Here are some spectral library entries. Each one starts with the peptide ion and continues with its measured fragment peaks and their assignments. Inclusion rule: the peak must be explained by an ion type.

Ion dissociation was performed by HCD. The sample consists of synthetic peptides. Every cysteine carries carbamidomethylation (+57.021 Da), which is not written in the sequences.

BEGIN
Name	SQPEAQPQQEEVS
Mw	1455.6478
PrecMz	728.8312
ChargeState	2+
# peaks
199.071,2 "b2-NH3"
205.118,15 "y2"
216.098,27 "b2"
226.119,3 "QP internal"
227.103,11 "PE internal"
229.118,3 "EV internal"
259.092,4 "EE internal"
298.139,17 "PEA internal"
334.161,2 "y3"
340.150,3 "EEV-H2O internal"
354.177,9 "QPQ internal"
358.161,3 "EEV internal"
387.151,5 "QEE internal"
424.182,5 "b4-H2O"
426.198,65 "QPEA internal"
442.193,7 "b4"
463.203,2 "y4"
483.220,14 "PQQE internal"
486.218,4 "QEEV internal"
495.220,8 "b5-H2O"
513.230,18 "b5"
591.262,6 "y5"
612.262,49 "PQQEE internal"
623.279,21 "b6-H2O"
624.262,7 "b6-NH3"
641.289,69 "b6"
651.311,3 "PEAQPQ internal"
711.331,36 "PQQEEV internal"
798.364,4 "y7-H2O"
799.350,5 "y7-NH3"
816.373,100 "y7"
866.400,7 "b8"
926.424,4 "y8-H2O"
944.431,6 "y8"
994.455,7 "b9"
1123.502,7 "b10"
1234.533,2 "b11-H2O"
1235.519,3 "b11-NH3"
1241.568,8 "y11"
1252.545,30 "b11"
END
Match probability: 0.99

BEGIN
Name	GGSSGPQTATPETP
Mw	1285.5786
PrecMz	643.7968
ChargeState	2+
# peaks
116.071,100 "y1"
217.118,43 "y2"
271.104,5 "b4-H2O"
328.152,27 "y3-H2O"
346.162,9 "y3"
425.202,14 "y4-H2O"
429.198,6 "TPET internal"
443.214,48 "y4"
526.251,3 "y5-H2O"
544.261,18 "y5"
553.239,4 "b7-H2O"
571.245,12 "b7"
634.792,67 "p-H2O(2+)"
654.292,4 "b8-H2O"
672.294,9 "b8"
698.334,4 "y7-H2O"
716.350,6 "y7"
725.322,11 "b9-H2O"
743.330,14 "b9"
826.372,35 "b10-H2O"
844.378,43 "b10"
923.451,5 "y9-H2O"
941.457,9 "y9"
1052.463,8 "b12-H2O"
1070.478,39 "b12"
1153.505,38 "b13-H2O"
1171.526,84 "b13"
END
Match probability: 0.99

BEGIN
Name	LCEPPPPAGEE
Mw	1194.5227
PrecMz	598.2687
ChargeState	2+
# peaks
102.055,17 "immonium E"
130.050,9 "y1-H2O"
148.060,84 "y1"
159.076,8 "GE-CO internal"
187.071,40 "GE internal"
226.118,9 "PAG internal"
246.127,10 "a2"
259.092,44 "y2-H2O"
274.122,61 "b2"
277.103,15 "y2"
290.080,10 "CE internal"
316.113,12 "y3-H2O"
334.124,33 "y3"
355.160,14 "PAGE internal"
363.202,11 "PPPA internal"
387.131,15 "CEP internal"
403.164,58 "b3"
405.162,12 "y4"
452.213,14 "PPAGE internal"
460.256,24 "PPPPA internal"
500.217,30 "b4"
502.214,91 "y5"
517.278,11 "PPPPAG internal"
549.266,10 "PPPAGE internal"
579.260,5 "b5-H2O"
694.323,89 "b6"
696.319,76 "y7"
775.364,15 "y8-H2O"
791.378,15 "b7"
793.373,100 "y8"
834.415,9 "a8"
862.412,72 "b8"
919.433,54 "b9"
1048.475,30 "b10"
END
Match probability: 0.99

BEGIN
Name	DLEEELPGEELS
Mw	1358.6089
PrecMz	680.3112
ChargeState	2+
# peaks
102.054,2 "immonium E"
106.049,3 "y1"
201.123,7 "a2"
219.134,10 "y2"
229.118,10 "b2"
243.133,2 "LE internal"
259.093,6 "EE internal"
284.124,3 "PGE internal"
330.166,2 "a3"
348.175,4 "y3"
358.160,9 "b3"
370.127,3 "EEE-H2O internal"
372.177,5 "LEE internal"
388.132,4 "EEE internal"
413.166,21 "PGEE internal"
469.192,3 "b4-H2O"
487.201,9 "b4"
501.217,3 "LEEE internal"
526.250,18 "PGEEL internal"
598.234,7 "b5-H2O"
613.281,9 "y6-H2O"
616.245,36 "b5"
631.293,100 "y6"
671.305,3 "p-H2O(2+)"
711.319,7 "b6-H2O"
729.329,52 "b6"
744.378,20 "y7"
826.380,3 "b7"
873.417,2 "y8"
1002.472,2 "y9"
1012.449,10 "b9"
1113.483,3 "y10-H2O"
1123.488,2 "b10-H2O"
1131.512,2 "y10"
1141.489,47 "b10"
1254.559,2 "b11"
END
Match probability: 0.99